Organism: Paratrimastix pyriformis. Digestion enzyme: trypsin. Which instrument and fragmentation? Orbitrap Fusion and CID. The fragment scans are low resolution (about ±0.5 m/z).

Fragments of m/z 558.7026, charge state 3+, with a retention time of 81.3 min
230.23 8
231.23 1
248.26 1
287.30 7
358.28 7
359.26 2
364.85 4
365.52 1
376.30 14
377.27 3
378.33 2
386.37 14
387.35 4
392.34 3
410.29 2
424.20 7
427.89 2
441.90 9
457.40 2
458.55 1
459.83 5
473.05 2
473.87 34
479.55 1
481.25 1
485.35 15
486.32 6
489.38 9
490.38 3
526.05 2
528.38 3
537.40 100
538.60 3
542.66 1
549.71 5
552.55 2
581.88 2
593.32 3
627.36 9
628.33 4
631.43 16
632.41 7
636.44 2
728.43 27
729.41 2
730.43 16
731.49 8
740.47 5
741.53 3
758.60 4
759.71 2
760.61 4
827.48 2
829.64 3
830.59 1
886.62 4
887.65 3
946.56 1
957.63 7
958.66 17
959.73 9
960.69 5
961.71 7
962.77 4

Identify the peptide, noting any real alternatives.
* [+229.1629]-K[+229.1629]M[+15.9949]IVPAALK[+229.1629] | 90%

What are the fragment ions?
358.28 y1-H2O; 364.85 y5++; 376.30 y1; 377.27 y1 isotope; 473.87 b4++; 489.38 y2; 490.38 y2 isotope; 631.43 y4; 632.41 y4 isotope; 728.43 y5; 729.41 y5 isotope; 829.64 b3-H2O; 830.59 b3-H2O isotope

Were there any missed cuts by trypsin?
1, after K1.